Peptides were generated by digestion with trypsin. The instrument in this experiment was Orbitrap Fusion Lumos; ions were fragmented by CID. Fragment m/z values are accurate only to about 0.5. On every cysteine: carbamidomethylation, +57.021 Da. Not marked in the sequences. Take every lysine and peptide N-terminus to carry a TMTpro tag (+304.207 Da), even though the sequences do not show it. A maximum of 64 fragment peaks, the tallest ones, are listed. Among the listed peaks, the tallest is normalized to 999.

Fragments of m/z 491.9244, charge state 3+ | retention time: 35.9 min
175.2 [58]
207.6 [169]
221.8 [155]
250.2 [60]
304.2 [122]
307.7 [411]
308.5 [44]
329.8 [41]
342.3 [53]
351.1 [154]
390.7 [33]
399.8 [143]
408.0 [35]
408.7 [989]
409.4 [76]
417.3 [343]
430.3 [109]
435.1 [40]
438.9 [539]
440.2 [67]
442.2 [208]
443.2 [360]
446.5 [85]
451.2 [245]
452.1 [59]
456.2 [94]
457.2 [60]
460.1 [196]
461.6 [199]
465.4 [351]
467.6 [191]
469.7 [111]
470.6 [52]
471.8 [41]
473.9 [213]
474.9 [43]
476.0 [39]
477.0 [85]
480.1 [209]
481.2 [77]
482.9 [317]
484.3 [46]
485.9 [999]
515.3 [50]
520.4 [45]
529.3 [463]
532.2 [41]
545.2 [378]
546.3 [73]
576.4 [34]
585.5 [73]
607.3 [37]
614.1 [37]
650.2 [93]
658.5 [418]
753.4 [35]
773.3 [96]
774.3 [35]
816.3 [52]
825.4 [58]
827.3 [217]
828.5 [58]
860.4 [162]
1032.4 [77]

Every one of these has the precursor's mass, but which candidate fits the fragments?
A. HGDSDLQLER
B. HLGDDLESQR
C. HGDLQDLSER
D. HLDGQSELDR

Answer A: HGDSDLQLER. How many b and y ions does each candidate match? 22 for A, 7 for B, 13 for C and 8 for D.

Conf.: 99%
Peak identities:
ion	m/z
y1	175.2
b1++	221.8
b2++	250.2
y2	304.2
b3++	307.7
y5++	329.8
b4++	351.1
b5-H2O++	399.8
b5++	408.7
y3	417.3
b1	442.2
b6-H2O++	456.2
b6++	465.4
precursor-H2O+++	485.9
b7++	529.3
y4	545.2
y4 isotope	546.3
b3	614.1
b9++	650.2
y5	658.5
y6	773.3
y6 isotope	774.3
b5	816.3
y7	860.4
y9	1032.4